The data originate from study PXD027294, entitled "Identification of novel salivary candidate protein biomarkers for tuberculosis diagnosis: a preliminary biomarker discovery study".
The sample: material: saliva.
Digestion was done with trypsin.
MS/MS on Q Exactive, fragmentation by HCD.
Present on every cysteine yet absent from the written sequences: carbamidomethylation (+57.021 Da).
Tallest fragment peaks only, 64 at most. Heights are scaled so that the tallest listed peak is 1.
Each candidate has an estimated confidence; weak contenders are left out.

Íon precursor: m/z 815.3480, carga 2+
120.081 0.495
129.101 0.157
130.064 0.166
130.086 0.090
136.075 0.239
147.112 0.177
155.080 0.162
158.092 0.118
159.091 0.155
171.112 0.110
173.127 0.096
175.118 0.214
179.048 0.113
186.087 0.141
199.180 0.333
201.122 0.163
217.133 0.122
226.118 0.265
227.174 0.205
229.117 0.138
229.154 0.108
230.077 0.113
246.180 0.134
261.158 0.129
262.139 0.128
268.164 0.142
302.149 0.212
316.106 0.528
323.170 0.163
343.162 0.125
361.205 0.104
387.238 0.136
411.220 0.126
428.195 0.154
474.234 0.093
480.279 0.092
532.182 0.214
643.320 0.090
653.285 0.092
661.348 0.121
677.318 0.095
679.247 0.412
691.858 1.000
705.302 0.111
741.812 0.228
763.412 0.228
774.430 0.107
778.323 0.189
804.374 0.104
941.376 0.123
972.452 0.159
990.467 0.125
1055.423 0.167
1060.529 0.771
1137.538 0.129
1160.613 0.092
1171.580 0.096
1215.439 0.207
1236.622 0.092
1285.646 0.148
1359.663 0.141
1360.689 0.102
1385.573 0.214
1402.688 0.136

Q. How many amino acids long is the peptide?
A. It has 13 residues.

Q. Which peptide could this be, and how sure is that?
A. FPGLCNYVFSEHC
Probability correct: 99%

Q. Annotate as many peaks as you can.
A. 179.05 y1; 316.11 y2; 532.18 y4; 679.25 y5; 778.32 y6; 941.38 y7; 1055.42 y8; 1215.44 y9; 1385.57 y11; 741.81 y12++; 302.15 b3; 217.13 a2; 268.16 PGL internal; 428.20 PGLC internal; 705.30 PGLCNY internal; 120.08 immonium F; 136.08 immonium Y

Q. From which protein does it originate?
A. Mucin-5AC (MUC5AC, P98088), residues 99 to 111; it is shared, with other genes numbering 1.